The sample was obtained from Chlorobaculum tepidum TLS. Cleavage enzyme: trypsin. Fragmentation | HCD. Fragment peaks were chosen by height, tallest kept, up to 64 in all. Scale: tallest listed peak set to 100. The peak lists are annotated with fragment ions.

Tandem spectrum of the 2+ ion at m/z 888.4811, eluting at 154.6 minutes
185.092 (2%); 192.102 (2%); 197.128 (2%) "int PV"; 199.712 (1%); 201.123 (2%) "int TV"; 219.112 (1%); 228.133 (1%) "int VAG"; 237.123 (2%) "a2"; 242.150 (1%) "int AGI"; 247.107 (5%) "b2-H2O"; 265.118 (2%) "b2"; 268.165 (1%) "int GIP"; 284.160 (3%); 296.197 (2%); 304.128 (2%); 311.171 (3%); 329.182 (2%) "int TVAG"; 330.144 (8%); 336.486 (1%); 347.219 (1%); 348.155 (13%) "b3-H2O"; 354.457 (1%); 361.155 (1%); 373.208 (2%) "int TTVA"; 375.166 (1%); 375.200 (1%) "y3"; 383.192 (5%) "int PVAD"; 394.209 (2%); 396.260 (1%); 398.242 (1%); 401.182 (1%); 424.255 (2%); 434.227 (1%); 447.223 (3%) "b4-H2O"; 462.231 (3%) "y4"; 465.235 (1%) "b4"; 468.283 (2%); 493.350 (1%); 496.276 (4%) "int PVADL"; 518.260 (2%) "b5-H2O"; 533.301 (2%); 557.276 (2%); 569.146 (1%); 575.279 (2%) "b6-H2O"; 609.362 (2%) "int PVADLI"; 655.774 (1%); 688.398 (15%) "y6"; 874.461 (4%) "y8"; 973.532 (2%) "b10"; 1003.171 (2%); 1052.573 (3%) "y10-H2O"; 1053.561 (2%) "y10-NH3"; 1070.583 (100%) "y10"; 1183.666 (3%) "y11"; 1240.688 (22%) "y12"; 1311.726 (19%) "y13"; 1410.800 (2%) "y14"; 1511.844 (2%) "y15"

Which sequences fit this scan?
YTTVAGIPVADLISAER (prob. 99%)

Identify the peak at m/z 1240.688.
The peak at m/z 1240.688 is the ion y12, which here means the last 12 residues (GIPVADLISAER), charge 1+.

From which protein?
Malate dehydrogenase (mdh, P80039), residues 184 to 200.

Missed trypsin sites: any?
No.